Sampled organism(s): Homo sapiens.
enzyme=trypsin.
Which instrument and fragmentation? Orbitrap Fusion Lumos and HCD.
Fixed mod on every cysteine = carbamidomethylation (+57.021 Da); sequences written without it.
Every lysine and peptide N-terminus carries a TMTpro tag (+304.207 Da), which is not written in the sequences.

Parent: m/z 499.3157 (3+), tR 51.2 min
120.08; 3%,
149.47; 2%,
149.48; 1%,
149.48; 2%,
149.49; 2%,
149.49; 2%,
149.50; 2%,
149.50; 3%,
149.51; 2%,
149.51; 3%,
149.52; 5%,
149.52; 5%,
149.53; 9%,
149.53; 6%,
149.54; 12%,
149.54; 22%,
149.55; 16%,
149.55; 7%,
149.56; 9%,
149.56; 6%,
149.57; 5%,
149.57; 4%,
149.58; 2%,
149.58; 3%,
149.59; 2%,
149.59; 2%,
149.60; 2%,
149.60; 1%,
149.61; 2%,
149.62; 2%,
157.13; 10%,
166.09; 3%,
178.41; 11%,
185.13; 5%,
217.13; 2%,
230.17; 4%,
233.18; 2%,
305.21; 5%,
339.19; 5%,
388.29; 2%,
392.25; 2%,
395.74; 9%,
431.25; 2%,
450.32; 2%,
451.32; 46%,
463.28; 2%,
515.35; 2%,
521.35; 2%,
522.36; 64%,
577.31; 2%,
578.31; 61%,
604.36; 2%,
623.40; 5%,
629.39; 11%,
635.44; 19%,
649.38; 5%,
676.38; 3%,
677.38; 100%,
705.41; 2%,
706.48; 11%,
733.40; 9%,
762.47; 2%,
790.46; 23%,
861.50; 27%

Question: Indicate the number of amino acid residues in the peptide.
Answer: Its length is 9 residues.

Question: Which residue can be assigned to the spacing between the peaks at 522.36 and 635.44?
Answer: With a residue mass of 113.08, leucine or isoleucine (L/I) matches the gap of 113.08.

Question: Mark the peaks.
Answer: internal-LA-CO 157.13, internal-LA 185.13, tag ion 305.21, b1 392.25, y1 451.32, b2 463.28, y2 522.36, b3 578.31, y3 635.44, a4 649.38, b4 677.38, y4 706.48, a5 762.47, b5 790.46, b6 861.50

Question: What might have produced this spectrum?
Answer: SADVLALAK - 0.99

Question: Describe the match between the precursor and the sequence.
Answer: Theoretical m/z = 499.3162, thus error = -0.9 ppm.

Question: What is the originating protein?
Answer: Putative cytochrome b-c1 complex subunit Rieske-like protein 1 (UQCRFS1P1, P0C7P4), residues 152 to 160; number of other genes with the same peptide: 1.